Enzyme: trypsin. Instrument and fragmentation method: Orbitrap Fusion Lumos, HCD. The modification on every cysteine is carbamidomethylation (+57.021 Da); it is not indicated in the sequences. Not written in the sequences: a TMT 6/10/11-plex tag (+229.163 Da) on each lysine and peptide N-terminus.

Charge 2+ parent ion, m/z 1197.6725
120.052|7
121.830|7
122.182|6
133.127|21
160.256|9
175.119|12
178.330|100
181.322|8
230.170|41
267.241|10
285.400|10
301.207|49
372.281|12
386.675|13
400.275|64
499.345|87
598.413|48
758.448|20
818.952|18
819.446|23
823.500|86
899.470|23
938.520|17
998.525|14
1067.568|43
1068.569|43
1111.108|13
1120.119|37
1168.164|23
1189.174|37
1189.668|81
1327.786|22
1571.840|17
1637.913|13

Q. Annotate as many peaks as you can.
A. y1+ +R 175.119; y4+ +YKQ 823.500; y5+ +D 938.520; y6+ +E 1067.568; y9++ +PKD 818.952; b1+ +A 301.207; b2+ +V 400.275; b3+ +V 499.345; b4+ +V 598.413; b5+ +C 758.448; b8+ +PKD 1327.786; b10+ +ED 1571.840; a2+ 372.281; whole tag 230.170; y9++ M+1 819.446; y6+ M+1 1068.569

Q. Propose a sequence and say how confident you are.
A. AVVVCPKDEDYKQR 99%

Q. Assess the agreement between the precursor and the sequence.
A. Theory gives m/z 1197.6746; the error is then -1.7 ppm.

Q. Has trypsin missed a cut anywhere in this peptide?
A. Uncut after K7 and K12; total 2.

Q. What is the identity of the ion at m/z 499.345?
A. m/z 499.345 is assigned as b3+, that is, the first 3 residues (AVV), charge 1+.